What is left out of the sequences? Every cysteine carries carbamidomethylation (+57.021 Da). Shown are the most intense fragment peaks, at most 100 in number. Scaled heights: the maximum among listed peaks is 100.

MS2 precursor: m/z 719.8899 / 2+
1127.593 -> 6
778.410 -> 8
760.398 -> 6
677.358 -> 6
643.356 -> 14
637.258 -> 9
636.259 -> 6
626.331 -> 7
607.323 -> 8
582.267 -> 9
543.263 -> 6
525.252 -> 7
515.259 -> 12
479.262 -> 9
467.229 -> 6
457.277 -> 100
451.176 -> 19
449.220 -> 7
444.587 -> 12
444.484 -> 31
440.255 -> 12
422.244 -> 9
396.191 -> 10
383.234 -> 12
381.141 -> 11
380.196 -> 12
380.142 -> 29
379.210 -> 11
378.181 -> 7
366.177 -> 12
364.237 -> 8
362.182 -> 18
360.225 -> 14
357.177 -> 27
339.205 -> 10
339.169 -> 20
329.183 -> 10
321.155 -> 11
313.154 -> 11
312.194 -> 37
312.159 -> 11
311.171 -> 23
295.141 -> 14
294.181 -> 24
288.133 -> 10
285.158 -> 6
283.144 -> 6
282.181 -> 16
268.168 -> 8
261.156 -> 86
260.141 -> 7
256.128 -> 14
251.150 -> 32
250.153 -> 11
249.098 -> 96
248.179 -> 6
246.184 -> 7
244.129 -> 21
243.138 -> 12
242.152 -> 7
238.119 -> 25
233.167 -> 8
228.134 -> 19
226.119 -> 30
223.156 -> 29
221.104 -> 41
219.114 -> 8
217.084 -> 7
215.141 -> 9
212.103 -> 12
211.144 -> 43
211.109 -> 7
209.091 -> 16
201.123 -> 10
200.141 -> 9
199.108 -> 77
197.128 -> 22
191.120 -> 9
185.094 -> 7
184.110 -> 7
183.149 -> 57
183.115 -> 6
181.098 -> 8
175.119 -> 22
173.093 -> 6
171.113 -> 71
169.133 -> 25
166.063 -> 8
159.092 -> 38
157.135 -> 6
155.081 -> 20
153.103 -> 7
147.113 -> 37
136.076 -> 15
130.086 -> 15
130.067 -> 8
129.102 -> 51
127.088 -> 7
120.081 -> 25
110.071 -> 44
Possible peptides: {"TPLAGPGTTWPVNK": "99%"}
Modified residues: none; Elemental formula: C66H103N17O19; Calculated mass: 1437.7616 Da; Bond coverage: 9 of 13; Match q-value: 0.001; Stretches of unproven order: T1-P2, P6-T9
Peak labels: y1 at 147.113, y2 at 261.156, y3 at 360.225, y4 at 457.277, y5 at 643.356, y11 at 1127.593, b2 at 199.108, b3 at 312.194, b4 at 383.234, b5 at 440.255, y1-H2O at 129.102, y1-NH3 at 130.086, y2-NH3 at 244.129, y5-NH3 at 626.331, b2-H2O at 181.098, b3-H2O at 294.181, b5-H2O at 422.244, b8-H2O at 677.358, b9-H2O at 778.410, a2 at 171.113, GPG internal at 212.103, AGP internal at 226.119, PGT-H2O internal at 238.119, LAG internal at 242.152, PGT internal at 256.128, PLA internal at 282.181, PVN internal at 311.171, GPGT internal at 313.154, PLAG internal at 339.205, PGTT internal at 357.177, immonium W at 159.092

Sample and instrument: Organisms in this study: Rattus norvegicus and Clonorchis sinensis. Recorded for this sample: time: adult stage. Cleaved with trypsin. The spectra were recorded on LTQ Orbitrap Elite.